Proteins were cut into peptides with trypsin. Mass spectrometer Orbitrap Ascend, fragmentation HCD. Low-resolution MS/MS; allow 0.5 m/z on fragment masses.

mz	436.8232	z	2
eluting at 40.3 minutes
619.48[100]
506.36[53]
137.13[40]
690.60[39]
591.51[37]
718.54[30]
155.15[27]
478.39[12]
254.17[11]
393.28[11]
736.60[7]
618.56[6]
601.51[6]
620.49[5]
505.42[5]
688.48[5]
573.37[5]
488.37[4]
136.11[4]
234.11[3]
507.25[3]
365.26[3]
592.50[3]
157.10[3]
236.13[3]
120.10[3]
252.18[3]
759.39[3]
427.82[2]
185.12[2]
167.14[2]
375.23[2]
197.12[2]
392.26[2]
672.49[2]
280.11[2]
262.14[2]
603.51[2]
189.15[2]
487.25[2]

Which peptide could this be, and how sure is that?
R[+10.0083]IILLVK[+8.0142] (very high)

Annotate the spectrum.
137.13: y1-H2O
155.15: y1
236.13: y2-H2O
252.18: a2
254.17: y2
365.26: a3
375.23: b3-H2O
393.28: b3
427.82: parent-H2O 2+
478.39: a4
488.37: b4-H2O
506.36: b4
507.25: b4 iso1
591.51: a5
601.51: b5-H2O
619.48: b5
620.49: b5 iso1
688.48: y6-H2O
718.54: b6

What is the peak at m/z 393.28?
m/z: 393.28 | Ion: b3 | Description: the first 3 residues (RII), charge 1+

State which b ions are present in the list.
b3, b4, b5 and b6.